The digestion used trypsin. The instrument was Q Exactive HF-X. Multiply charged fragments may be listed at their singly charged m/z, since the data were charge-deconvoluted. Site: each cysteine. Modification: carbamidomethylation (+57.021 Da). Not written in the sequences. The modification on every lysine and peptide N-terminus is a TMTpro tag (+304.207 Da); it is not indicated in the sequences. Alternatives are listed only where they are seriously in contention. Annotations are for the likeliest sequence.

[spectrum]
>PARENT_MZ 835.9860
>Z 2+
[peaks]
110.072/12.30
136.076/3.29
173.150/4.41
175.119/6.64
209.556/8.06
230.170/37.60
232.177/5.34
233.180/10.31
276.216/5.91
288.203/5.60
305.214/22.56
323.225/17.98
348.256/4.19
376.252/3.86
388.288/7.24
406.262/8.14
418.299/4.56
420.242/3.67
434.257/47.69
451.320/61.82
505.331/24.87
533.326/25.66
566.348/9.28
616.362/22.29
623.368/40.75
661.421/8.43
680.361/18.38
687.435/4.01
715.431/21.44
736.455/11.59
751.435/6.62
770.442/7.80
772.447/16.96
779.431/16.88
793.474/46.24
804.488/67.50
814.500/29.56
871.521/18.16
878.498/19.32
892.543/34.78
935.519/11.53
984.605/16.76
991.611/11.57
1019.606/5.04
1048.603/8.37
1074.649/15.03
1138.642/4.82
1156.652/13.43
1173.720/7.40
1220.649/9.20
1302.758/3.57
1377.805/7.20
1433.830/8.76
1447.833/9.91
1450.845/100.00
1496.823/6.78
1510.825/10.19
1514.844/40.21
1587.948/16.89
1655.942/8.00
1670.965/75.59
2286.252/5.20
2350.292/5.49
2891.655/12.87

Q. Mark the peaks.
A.
451.320	y1
566.348	y2
623.368	y3
736.455	y4
793.474	y5
892.543	y6
991.611	y7
1138.642	y8
434.257	b1
533.326	b2
680.361	b3
779.431	b4
878.498	b5
935.519	b6
1048.603	b7
1220.649	b9
1074.649	y8-CH4SO
1173.720	y9-CH4SO
616.362	b3-CH4SO
715.431	b4-CH4SO
814.500	b5-CH4SO
871.521	b6-CH4SO
984.605	b7-CH4SO
1156.652	b9-CH4SO
406.262	a1
505.331	a2
751.435	a4
1670.965	prec
305.214	intact tag

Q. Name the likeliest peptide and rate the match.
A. EVM[Oxidation]VVGIGDK (almost certain)

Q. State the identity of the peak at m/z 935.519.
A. That peak, m/z 935.519, is b6: the first 6 residues (EVMVVG), charge 1+.

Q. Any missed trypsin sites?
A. No missed cleavages.

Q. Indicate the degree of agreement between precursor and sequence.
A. With a calculated m/z of 835.9858, the error comes to +0.3 ppm.